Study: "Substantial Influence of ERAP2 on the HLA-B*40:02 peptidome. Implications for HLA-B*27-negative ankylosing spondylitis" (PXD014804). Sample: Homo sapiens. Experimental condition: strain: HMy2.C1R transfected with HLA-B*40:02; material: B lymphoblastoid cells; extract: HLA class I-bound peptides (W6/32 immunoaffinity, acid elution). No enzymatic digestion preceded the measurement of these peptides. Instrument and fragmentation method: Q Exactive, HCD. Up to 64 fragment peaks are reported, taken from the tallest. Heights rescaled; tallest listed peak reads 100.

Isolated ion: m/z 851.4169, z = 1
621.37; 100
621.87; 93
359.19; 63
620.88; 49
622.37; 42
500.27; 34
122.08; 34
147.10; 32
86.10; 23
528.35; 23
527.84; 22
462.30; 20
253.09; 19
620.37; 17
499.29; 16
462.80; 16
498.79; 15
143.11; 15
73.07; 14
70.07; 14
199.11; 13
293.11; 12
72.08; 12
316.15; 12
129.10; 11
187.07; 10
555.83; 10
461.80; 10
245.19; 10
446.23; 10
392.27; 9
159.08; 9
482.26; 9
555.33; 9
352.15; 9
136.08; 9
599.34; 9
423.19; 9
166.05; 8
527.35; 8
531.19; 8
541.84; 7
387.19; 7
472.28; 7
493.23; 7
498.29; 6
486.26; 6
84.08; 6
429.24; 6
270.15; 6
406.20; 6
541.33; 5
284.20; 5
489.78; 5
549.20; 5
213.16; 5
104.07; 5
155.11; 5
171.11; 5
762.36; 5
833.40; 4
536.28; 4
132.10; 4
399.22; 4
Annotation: {"y1 +M[Oxidation]": 166.05, "y2 +S": 253.09, "y3 +V": 352.15, "y4 +A": 423.19, "y5 +L": 536.28, "b3 +TDV": 316.15, "b4 +L": 429.24, "b5 +A": 500.27, "b6 +V": 599.34, "y4-CH4SO": 359.19, "b5-H2O": 482.26, "a5": 472.28, "p-H2O": 833.40, "imm V": 72.08, "imm L/I": 86.10}
Call: TDVLAVSM[Oxidation] [0.99]
Intensity explained: 23%
Bond coverage: 5 of 7
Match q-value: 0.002
Taxon: Homo sapiens